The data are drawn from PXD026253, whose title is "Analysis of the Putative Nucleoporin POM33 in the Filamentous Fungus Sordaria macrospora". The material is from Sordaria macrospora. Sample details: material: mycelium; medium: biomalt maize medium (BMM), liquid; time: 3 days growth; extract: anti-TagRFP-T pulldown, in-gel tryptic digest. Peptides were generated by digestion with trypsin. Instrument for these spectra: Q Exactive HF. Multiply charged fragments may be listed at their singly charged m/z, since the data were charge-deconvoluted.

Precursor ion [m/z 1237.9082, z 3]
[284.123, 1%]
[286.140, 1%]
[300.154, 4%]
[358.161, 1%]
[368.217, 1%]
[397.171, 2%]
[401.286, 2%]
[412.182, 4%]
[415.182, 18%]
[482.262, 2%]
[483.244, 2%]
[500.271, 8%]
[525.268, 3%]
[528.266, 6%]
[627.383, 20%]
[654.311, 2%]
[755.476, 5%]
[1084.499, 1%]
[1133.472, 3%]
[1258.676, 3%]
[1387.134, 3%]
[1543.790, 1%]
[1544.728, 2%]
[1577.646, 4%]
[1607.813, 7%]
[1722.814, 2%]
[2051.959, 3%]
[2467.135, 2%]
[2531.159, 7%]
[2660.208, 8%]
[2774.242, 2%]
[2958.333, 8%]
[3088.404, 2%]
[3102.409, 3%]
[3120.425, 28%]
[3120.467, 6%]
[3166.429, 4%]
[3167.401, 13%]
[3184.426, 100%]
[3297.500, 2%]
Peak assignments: 401.286 -> y3, 627.383 -> y5, 755.476 -> y6, 1258.676 -> y10, 1607.813 -> y13, 1722.814 -> y14, 2051.959 -> y17, 2531.159 -> y21, 2660.208 -> y22, 1387.134 -> y23^2+, 2958.333 -> y25, 3184.426 -> y27, 3297.500 -> y28, 300.154 -> b3, 415.182 -> b4, 528.266 -> b5, 3120.467 -> y27-CH4SO, 3166.429 -> y27-H2O, 3167.401 -> y27-NH3, 397.171 -> b4-H2O, 500.271 -> a5, 284.123 -> internal PEG, 358.161 -> internal LED, 412.182 -> internal PEGQ, 525.268 -> internal PEGQI, 654.311 -> internal PEGQIE
Plausible peptides:
  GLEDIPEGQIESNYDETVDSFDEM[+15.9949]NLKPELLR - very likely, 90%
Formula: C159H247N39O61S
Intensity explained: 82%
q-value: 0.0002
Protein match: ATP-dependent RNA helicase eIF4A (SMACR_00367, A0A8S8ZRD4)
Organism: Sordaria macrospora
Precursor neutral mass: 3710.703 Da